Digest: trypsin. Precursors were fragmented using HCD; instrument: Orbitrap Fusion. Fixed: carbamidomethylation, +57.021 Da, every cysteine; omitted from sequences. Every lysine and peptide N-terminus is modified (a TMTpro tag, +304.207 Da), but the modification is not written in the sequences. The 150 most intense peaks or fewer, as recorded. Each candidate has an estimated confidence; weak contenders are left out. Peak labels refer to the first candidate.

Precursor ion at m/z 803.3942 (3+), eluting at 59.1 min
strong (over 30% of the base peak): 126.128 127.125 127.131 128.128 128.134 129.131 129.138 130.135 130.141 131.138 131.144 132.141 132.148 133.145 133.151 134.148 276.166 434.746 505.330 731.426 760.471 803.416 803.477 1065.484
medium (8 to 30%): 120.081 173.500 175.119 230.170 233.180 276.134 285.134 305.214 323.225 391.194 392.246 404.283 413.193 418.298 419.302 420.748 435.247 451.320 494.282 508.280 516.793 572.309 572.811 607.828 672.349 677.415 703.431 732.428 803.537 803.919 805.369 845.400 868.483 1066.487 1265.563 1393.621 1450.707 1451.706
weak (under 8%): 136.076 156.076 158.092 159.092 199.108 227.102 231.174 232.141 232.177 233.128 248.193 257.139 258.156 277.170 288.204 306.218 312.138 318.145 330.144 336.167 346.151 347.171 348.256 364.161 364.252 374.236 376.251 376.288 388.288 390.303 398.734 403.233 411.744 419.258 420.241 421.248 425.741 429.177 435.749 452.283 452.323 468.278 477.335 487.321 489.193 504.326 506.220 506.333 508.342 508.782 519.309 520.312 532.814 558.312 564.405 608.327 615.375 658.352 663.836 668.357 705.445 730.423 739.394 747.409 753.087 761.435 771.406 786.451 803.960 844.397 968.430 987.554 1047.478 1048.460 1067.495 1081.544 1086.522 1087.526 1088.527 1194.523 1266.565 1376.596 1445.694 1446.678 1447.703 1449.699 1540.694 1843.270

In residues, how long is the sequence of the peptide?
18 residues in total.

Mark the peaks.
175.119 -> y1 +R, 276.166 -> y2 +T, 391.194 -> y3 +D, 506.220 -> y4 +D, 805.369 -> y7 +GLE, 968.430 -> y8 +Y, 1065.484 -> y9 +P, 1194.523 -> y10 +E, 1265.563 -> y11 +A, 1393.621 -> y12 +Q, 1540.694 -> y13 +F, 392.246 -> b1 +S, 505.330 -> b2 +L, 731.426 -> b4 +PE, 868.483 -> b5 +H, 434.746 -> b5^2+, 508.280 -> b6^2+ +F, 572.309 -> b7^2+ +Q, 607.828 -> b8^2+ +A, 672.349 -> b9^2+ +E, 158.092 -> y1-NH3, 258.156 -> y2-H2O, 489.193 -> y4-NH3, 1047.478 -> y9-H2O, 1048.460 -> y9-NH3, 1376.596 -> y12-NH3, 487.321 -> b2-H2O, 425.741 -> b5-H2O^2+, 663.836 -> b9-NH3^2+, 364.252 -> a1, 477.335 -> a2, 703.431 -> a4, 199.108 -> internal-PE-CO, 227.102 -> internal-PE, 257.139 -> internal-HF-CO, 276.134 -> internal-FQ, 285.134 -> internal-HF, 318.145 -> internal-PYG, 346.151 -> internal-PEH-H2O, 347.171 -> internal-FQA, 364.161 -> internal-PEH, 413.193 -> internal-HFQ, 120.081 -> immonium F, 136.076 -> immonium Y, 305.214 -> intact tag, 126.128 -> reporter ion, 127.125 -> reporter ion, 127.131 -> reporter ion, 128.128 -> reporter ion, 128.134 -> reporter ion, 129.131 -> reporter ion, 129.138 -> reporter ion, 130.135 -> reporter ion, 130.141 -> reporter ion, 131.138 -> reporter ion, 131.144 -> reporter ion, 132.141 -> reporter ion, 132.148 -> reporter ion, 133.145 -> reporter ion, 133.151 -> reporter ion, 134.148 -> reporter ion, 277.170 -> y2 13C, 306.218 -> intact tag 13C, 435.247 -> b5^2+ 13C, 435.749 -> b5^2+ 13C2, 506.333 -> b2 13C, 508.782 -> b6^2+ 13C, 572.811 -> b7^2+ 13C, 608.327 -> b8^2+ 13C, 732.428 -> b4 13C, 1066.487 -> y9 13C, 1067.495 -> y9 13C2, 1266.565 -> y11 13C

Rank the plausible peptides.
SLPEHFQAEPYGLEDDTR
Confidence: 99%
Alternative assignments: nothing close

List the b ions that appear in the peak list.
b1, b2, b4, b5, b6, b7, b8 and b9.

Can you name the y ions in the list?
y1, y2, y3, y4, y7, y8, y9, y10, y11, y12 and y13.

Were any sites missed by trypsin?
No site was missed.